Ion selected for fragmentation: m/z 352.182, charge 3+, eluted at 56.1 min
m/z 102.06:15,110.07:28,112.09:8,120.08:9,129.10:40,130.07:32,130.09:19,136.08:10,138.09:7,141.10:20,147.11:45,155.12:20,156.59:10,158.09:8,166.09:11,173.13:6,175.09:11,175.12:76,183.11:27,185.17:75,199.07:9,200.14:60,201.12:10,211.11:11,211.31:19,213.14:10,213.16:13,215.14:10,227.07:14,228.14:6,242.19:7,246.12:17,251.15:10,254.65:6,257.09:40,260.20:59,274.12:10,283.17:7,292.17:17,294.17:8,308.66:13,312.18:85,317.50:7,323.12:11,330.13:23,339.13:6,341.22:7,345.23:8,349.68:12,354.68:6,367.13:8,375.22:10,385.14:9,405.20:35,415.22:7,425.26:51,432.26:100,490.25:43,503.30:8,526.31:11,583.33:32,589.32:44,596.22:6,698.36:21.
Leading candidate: NLEDGTLHR
Match confidence: firm, 99%
Neutral mass: 1053.524 Da
Fragment ions: 102.06 (Imm-E); 110.07 (Imm-H); 112.09 (Imm-R-NH3); 156.59 (y2++); 158.09 (y1-NH3); 175.12 (y1); 200.14 (a2); 211.11 (b2-NH3); 213.14 (y3++); 228.14 (b2); 254.65 (y4-H2O++); 283.17 (y5-H2O++); 292.17 (y5++); 294.17 (y2-H2O); 312.18 (y2); 349.68 (y6++); 405.20 (y7-H2O++); 425.26 (y3); 526.31 (y4); 583.33 (y5); 698.36 (y6)

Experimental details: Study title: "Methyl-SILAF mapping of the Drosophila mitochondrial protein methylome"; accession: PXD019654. The sample material stems from Drosophila melanogaster. Digest: trypsin. For these spectra the fragmentation method was HCD.